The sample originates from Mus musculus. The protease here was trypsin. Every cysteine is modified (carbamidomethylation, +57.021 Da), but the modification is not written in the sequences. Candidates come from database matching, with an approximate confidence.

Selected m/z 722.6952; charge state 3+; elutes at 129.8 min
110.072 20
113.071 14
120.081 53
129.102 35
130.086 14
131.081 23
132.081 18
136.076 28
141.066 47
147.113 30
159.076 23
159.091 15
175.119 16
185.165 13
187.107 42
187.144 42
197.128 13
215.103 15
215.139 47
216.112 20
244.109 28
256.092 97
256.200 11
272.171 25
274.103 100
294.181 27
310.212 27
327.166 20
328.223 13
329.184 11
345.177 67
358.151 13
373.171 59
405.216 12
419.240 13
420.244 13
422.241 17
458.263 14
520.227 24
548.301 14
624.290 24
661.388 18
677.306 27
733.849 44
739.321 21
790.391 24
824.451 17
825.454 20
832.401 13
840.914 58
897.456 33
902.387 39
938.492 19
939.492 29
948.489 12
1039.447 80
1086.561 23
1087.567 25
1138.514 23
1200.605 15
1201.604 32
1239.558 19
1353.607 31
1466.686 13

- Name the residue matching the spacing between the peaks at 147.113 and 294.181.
  The step is 147.068; phenylalanine (F) has residue mass 147.068 and matches it.

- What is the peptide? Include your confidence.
  GTDVITLLNTVHYDSDQFK 99%

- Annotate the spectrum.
  147.113  y1
294.181  y2
422.241  y3
739.321  y6
902.387  y7
1039.447  y8
520.227  y8++
1138.514  y9
1239.558  y10
1353.607  y11
677.306  y11++
1466.686  y12
733.849  y12++
790.391  y13++
840.914  y14++
897.456  y15++
159.076  b2
274.103  b3
373.171  b4
129.102  y1-H2O
130.086  y1-NH3
405.216  y3-NH3
832.401  y14-NH3++
141.066  b2-H2O
256.092  b3-H2O
131.081  a2
345.177  a4
187.107  DV-CO internal
187.144  IT-CO internal
197.128  IT-H2O internal
215.103  DV internal
215.139  IT internal
310.212  ITL-H2O internal
328.223  ITL internal
329.184  LNT internal
110.072  Imm-H
120.081  Imm-F
136.076  Imm-Y

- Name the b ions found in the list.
  b2, b3 and b4.

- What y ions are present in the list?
  y1, y2, y3, y6, y7, y8, y9, y10, y11, y12, y13, y14 and y15.